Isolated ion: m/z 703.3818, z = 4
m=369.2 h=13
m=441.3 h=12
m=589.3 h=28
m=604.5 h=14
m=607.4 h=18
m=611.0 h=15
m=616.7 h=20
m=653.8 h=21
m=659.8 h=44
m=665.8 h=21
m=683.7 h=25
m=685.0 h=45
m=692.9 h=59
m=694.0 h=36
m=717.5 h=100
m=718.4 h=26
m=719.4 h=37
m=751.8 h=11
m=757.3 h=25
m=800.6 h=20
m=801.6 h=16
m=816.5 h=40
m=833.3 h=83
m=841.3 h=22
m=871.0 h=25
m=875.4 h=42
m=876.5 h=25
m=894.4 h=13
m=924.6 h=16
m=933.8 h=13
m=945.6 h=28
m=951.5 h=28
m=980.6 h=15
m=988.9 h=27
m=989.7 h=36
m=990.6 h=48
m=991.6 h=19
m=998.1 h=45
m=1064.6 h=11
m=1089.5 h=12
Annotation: 589.3: y5, 717.5: y7 +GA, 816.5: y8 +V, 945.6: y9 +E, 833.3: y22(3+), 871.0: y23(3+) +L, 683.7: b12(2+), 933.8: b16(2+), 998.1: b17(2+) +E, 924.6: b16-H2O(2+), 718.4: y7 M+1
Sequence: EALPKEEAEKLKEQLEEVGATVEIK (45%) / EALPKEEAEKLKEQLEEVGATVELK (45%)
The sequence fits with Ile and with Leu.

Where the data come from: The analysed material came from Staphylococcus aureus subsp. aureus str. Newman. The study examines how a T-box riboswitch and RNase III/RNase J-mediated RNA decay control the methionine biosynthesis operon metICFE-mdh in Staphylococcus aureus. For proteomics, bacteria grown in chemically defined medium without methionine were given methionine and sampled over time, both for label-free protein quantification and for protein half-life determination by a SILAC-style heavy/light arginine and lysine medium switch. The sample: strain: Newman; material: cells; medium: chemically defined medium without methionine; treatment: methionine addition after methionine deprivation; dose: 10 mM methionine. The sample was digested using trypsin. Fragment m/z values are accurate only to about 0.5.